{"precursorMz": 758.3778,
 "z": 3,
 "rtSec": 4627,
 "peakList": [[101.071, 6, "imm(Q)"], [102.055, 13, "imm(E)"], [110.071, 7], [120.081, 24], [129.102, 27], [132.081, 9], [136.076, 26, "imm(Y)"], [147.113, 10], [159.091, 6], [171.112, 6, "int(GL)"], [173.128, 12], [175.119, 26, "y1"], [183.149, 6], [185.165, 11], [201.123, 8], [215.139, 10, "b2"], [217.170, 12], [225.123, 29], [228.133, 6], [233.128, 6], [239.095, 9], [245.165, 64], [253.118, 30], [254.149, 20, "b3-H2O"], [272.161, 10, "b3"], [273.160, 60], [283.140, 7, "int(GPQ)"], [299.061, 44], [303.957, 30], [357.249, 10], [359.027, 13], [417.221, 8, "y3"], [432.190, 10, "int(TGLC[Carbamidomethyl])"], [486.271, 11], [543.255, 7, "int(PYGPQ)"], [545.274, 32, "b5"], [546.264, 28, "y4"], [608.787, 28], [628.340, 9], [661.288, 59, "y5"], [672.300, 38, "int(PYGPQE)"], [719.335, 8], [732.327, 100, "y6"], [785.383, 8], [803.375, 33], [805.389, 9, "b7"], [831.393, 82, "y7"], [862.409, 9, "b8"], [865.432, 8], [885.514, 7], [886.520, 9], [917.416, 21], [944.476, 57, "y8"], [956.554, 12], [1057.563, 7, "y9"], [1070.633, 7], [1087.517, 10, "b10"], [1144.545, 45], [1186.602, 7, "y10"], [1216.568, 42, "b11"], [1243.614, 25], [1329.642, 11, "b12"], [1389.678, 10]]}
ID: ITGLC[Carbamidomethyl]PYGPQEILVADEQNR
Reliability: 99%
Mods: carbamidomethylation on C5; Formula: C98H157N27O33S; Intensity explained: 49%; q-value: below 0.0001; From protein: E3 ubiquitin-protein ligase TRIM56 (Trim56, Q80VI1); Residues: 489-508; Taxon: Mus musculus

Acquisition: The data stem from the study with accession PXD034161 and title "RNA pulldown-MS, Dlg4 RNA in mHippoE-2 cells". Biological source: Mus musculus. Sample conditions: strain: mHippoE-2; material: hippocampal cell line lysate; extract: RNA pulldown, streptavidin-agarose, biotin elution. For digestion, trypsin was used. These spectra were measured on Q Exactive HF.